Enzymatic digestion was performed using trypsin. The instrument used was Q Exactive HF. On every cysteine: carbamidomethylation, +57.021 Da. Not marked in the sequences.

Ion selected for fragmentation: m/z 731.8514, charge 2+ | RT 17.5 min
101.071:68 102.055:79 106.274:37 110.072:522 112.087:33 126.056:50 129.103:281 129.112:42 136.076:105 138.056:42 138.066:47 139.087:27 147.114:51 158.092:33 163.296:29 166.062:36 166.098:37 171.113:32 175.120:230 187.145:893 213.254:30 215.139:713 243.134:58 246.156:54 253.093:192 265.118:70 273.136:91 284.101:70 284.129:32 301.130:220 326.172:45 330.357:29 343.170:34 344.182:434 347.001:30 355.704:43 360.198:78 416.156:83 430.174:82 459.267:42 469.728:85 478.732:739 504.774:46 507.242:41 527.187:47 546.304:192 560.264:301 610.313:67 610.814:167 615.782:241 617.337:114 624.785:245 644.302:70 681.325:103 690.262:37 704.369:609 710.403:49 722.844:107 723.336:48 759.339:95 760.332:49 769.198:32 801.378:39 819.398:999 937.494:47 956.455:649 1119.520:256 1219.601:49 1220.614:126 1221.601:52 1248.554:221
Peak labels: 102.055 imm. E; 110.072 imm. H; 112.087 imm. R-NH3; 129.112 imm. R; 136.076 imm. Y; 158.092 y1-NH3; 175.120 y1; 187.145 a2; 215.139 b2; 243.134 int. LE; 246.156 y2; 253.093 int. HD; 273.136 int. YH-CO; 301.130 int. YH; 326.172 b3-H2O; 343.170 y3-NH3; 344.182 b3; 360.198 y3; 416.156 int. YHD; 430.174 int. EYH; 459.267 y4; 469.728 y9-H2O^2; 478.732 y9^2; 507.242 b4; 546.304 y5; 560.264 y10^2; 615.782 y11-H2O^2; 617.337 y6; 624.785 y11^2; 644.302 b5; 681.325 y12^2; 704.369 y7; 722.844 precursor-H2O^2; 723.336 precursor-NH3^2; 759.339 b6; 801.378 y8-H2O; 819.398 y8; 956.455 y9; 1119.520 y10; 1248.554 y11
Sequence: TLEYHDSASVNAR [99%]
Monoisotopic mass: 1461.6848 Da
Precursor mass error: +2.3 ppm
Matched intensity: 84%
Neutral mass: 1461.688 Da
Termini: one end was not made by the enzyme
Residues the ladder does not order: none